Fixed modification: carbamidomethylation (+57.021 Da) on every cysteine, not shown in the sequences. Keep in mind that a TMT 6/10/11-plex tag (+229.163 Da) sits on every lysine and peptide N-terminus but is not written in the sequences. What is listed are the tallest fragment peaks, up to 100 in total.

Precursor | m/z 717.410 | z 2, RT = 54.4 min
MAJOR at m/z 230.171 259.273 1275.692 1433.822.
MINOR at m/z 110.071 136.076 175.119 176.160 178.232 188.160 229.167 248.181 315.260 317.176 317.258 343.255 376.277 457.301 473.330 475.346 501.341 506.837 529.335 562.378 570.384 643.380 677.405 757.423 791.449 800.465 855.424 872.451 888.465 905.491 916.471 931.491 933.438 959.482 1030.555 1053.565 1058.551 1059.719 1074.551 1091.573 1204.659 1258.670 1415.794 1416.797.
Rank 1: LWNNDSVK, 99%
Modified residues: only the fixed ones
Elemental formula: C59[13C]8H106N14[15N]2O18
Calculated monoisotopic mass: 1432.8080 Da
Share of listed intensity explained: 49%
Backbone bonds with an ion: 7 of 7
Protein match: Methylthioribose kinase (mtnK, O31663)
Protein's organism: Bacillus subtilis
Observed mass: 1432.805 Da
Stretches of unproven order: none
Marked peaks:
- 230.171: cleaved tag
- 315.260: a1
- 343.255: b1
- 376.277: y1
- 475.346: y2
- 501.341: a2
- 529.335: b2
- 562.378: y3
- 643.380: b3
- 677.405: y4
- 757.423: b4
- 791.449: y5
- 855.424: b5-NH3
- 872.451: b5
- 888.465: y6-NH3
- 905.491: y6
- 931.491: a6
- 959.482: b6
- 1030.555: a7
- 1058.551: b7
- 1074.551: y7-NH3
- 1091.573: y7
- 1433.822: precursor

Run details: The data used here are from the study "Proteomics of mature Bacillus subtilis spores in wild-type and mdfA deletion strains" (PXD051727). The biological source of the sample is Bacillus subtilis PY79. Experimental condition: strain: PY79; material: mature spores; extract: high pH reversed-phase peptide fraction; fraction: 6. Cleavage enzyme: trypsin. Note that the instrument was Orbitrap Fusion.